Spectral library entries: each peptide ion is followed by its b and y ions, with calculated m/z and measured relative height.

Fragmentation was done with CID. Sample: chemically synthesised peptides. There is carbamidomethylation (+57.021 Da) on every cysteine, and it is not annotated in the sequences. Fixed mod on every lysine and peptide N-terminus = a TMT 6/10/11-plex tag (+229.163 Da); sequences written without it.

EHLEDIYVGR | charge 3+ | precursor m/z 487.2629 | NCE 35
175.119 <10> = y1
232.140 <50> = y2
248.639 <70> = b2++
305.182 <140> = b3++
331.209 <130> = y3
359.213 <50> = b1
369.703 <400> = b4++
426.217 <20> = y7++
427.216 <1000> = b5++
494.272 <360> = y4
496.272 <460> = b2
551.288 <30> = y9++
565.290 <70> = b7++
607.356 <150> = y5
609.356 <80> = b3
614.824 <10> = b8++
722.383 <330> = y6
738.398 <20> = b4
851.426 <130> = y7
853.425 <60> = b5
966.509 <10> = b6

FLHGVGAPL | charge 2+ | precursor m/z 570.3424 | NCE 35
229.155 <620> = y2
300.192 <20> = y3
342.705 <100> = b4++
357.213 <20> = y4
392.239 <100> = b5++
420.750 <600> = b6++
456.282 <1000> = y5
490.323 <40> = b2
504.795 <60> = b8++
513.303 <60> = y6
627.382 <130> = b3
650.362 <20> = y7
684.403 <40> = b4
783.471 <150> = b5
840.493 <60> = b6
911.530 <960> = b7

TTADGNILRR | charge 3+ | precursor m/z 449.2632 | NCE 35
175.119 <50> = y1
279.198 <20> = y4++
331.220 <20> = y2
364.730 <1000> = y6++
432.266 <20> = b2
503.303 <40> = b3
508.286 <10> = y9++
586.335 <90> = b9++
618.330 <370> = b4
675.351 <20> = b5
789.394 <40> = b6

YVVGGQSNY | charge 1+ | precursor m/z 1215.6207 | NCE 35
393.234 <340> = b1
492.302 <690> = b2
591.370 <820> = b3
625.258 <30> = y6
648.392 <370> = b4
705.413 <270> = b5
724.326 <80> = y7
823.394 <80> = y8
833.472 <870> = b6
920.504 <460> = b7
1034.547 <1000> = b8

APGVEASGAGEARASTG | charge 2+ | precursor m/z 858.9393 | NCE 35
301.207 <290> = b1
398.260 <20> = b2
455.282 <60> = b3
491.257 <30> = y5
554.350 <90> = b4
562.294 <420> = y6
582.268 <10> = y13++
683.393 <250> = b5
691.337 <150> = y7
708.839 <320> = y16++
727.383 <50> = b14++
748.358 <130> = y8
754.430 <90> = b6
770.899 <50> = b15++
819.396 <70> = y9
821.423 <160> = b16++
841.462 <170> = b7
876.417 <130> = y10
898.483 <50> = b8
963.449 <180> = y11
969.520 <100> = b9
1026.542 <30> = b10
1034.486 <350> = y12
1155.584 <320> = b11
1163.529 <160> = y13
1226.621 <40> = b12
1262.597 <40> = y14
1319.619 <60> = y15
1416.671 <1000> = y16

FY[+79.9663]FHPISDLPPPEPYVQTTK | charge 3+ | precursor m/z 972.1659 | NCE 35
376.276 <90> = y1
377.239 <40> = b1
452.701 <30> = b4++
477.323 <20> = y2
501.228 <10> = b5++
533.311 <50> = y7++
557.770 <90> = b6++
578.371 <30> = y3
597.832 <10> = y8++
601.286 <20> = b7++
620.268 <10> = b2
646.358 <60> = y9++
658.799 <380> = b8++
694.885 <100> = y10++
706.430 <90> = y4
715.341 <280> = b9++
743.411 <1000> = y11++
763.868 <130> = b10++
767.337 <50> = b3
799.953 <90> = y12++
805.498 <60> = y5
812.394 <30> = b11++
857.467 <60> = y13++
860.921 <50> = b12++
904.396 <160> = b4
925.442 <180> = b13++
957.525 <140> = y15++
1001.448 <10> = b5
1006.051 <30> = y16++
1055.500 <20> = b15++
1065.614 <170> = y7
1074.581 <20> = y17++
1105.034 <40> = b16++
1114.532 <40> = b6
1148.115 <20> = y18++
1194.657 <20> = y8
1201.564 <10> = b7
1219.587 <20> = b18++
1269.630 <20> = y19++
1291.710 <60> = y9
1316.591 <80> = b8
1388.762 <130> = y10
1429.675 <390> = b9
1485.815 <210> = y11
1526.728 <10> = b10
1598.899 <20> = y12
1713.926 <10> = y13

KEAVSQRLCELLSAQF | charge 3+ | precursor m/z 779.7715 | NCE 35
294.145 <45> = y2
358.739 <45> = b2++
443.792 <23> = b4++
629.388 <409> = b7++
678.382 <23> = y6
685.930 <23> = b8++
726.369 <23> = y12++
807.425 <23> = y7
830.466 <182> = b10++
886.576 <273> = b4
943.550 <1000> = b12++
973.608 <45> = b5
987.066 <523> = b13++
1022.585 <819> = b14++
1086.614 <227> = b15++